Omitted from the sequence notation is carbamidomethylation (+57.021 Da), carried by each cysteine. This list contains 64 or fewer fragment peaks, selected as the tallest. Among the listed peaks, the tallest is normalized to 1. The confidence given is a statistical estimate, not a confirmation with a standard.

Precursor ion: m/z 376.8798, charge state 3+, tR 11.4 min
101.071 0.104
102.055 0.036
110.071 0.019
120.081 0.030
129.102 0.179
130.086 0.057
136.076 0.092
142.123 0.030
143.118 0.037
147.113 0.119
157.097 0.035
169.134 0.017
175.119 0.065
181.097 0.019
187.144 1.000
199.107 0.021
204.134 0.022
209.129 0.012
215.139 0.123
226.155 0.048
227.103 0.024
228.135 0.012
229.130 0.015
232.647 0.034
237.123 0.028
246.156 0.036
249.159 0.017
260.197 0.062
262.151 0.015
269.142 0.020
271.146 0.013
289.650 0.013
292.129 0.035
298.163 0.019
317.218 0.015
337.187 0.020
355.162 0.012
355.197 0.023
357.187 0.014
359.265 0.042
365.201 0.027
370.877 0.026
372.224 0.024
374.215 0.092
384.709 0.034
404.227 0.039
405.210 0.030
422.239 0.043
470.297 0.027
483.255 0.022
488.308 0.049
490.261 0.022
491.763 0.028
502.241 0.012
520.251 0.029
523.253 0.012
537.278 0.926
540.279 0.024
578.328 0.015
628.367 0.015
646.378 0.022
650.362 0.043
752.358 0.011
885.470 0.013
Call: KPEQGTEVLK
Confidence in the match: firm, 99%
PTMs: none
Chemical formula: C49H85N13O17
Monoisotopic mass: 1127.6186 Da
Cleavages seen: 8 of 9
Assigned peaks: 101.071 -> immonium Q, 102.055 -> immonium E, 129.102 -> y1-H2O, 130.086 -> y1-NH3, 147.113 -> y1, 209.129 -> b2-NH3, 226.155 -> b2, 260.197 -> y2, 337.187 -> b3-H2O, 355.197 -> b3, 359.265 -> y3, 370.877 -> parent-H2O 3+, 470.297 -> y4-H2O, 483.255 -> b4, 488.308 -> y4, 491.763 -> b9 2+, 523.253 -> b5-NH3, 540.279 -> b5, 628.367 -> y6-H2O, 646.378 -> y6, 752.358 -> b7-H2O, 885.470 -> y8-H2O

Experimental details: Proteins were proteolysed with trypsin. Fragment spectra were generated by HCD and measured on Orbitrap Exploris 480.